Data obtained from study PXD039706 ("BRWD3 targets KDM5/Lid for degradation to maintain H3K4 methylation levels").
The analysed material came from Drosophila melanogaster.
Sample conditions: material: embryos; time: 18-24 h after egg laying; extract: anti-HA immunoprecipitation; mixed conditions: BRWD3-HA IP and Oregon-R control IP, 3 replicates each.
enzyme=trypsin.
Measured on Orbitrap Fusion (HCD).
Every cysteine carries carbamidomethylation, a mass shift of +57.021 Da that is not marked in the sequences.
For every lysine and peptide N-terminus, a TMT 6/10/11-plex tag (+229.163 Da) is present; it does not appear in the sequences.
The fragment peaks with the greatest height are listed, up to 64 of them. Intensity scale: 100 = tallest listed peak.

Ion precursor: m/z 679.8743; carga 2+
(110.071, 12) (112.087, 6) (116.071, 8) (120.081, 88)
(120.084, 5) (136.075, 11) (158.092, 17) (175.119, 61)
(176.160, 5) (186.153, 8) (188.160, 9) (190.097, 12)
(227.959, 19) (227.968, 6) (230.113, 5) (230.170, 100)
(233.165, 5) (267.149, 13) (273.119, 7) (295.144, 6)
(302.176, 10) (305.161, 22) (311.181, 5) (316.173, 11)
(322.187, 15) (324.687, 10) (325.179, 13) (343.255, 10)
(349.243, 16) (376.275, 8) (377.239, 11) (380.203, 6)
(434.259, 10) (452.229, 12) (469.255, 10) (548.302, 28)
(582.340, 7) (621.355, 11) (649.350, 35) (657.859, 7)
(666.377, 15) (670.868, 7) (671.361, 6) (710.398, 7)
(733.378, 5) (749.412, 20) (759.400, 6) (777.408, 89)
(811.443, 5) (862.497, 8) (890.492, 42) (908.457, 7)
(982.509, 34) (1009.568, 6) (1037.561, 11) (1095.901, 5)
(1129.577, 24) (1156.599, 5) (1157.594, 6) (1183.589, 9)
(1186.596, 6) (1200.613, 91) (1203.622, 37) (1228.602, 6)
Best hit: FGNTQIFFR
Est. probability: 0.99
Modified residues: only the fixed ones | Chemical formula: C62[13C]4H96N15[15N]O15 | Backbone bonds with an ion: 8 of 8 | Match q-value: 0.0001 | Observed mass: 1357.734 Da | Order not fixed by the main ion series: none
Fragment annotation: whole tag = 230.170, b(5) = 777.408, immonium F = 120.081, y(1) = 175.119, b(6) = 890.492, b(4) = 649.350, y(8) = 982.509, b(3) = 548.302, y(2)-17 = 305.161, a(5) = 749.412, y(1)-17 = 158.092, a(1) = 349.243, y(2) = 322.187, internal FF-28 = 267.149, y(3)-17 = 452.229, a(4) = 621.355, b(1) = 377.239, b(7) = 1037.561, y(3) = 469.255, b(2) = 434.259, a(6) = 862.497, y(5) = 710.398, internal GNT = 273.119, precursor-18^2 = 670.868, y(7)-17 = 908.457, y(4) = 582.340, b(5)-18 = 759.400, precursor-17^2 = 671.361, immonium R-17 = 112.087, a(7) = 1009.568, internal FF = 295.144, y(6) = 811.443, internal TQ = 230.113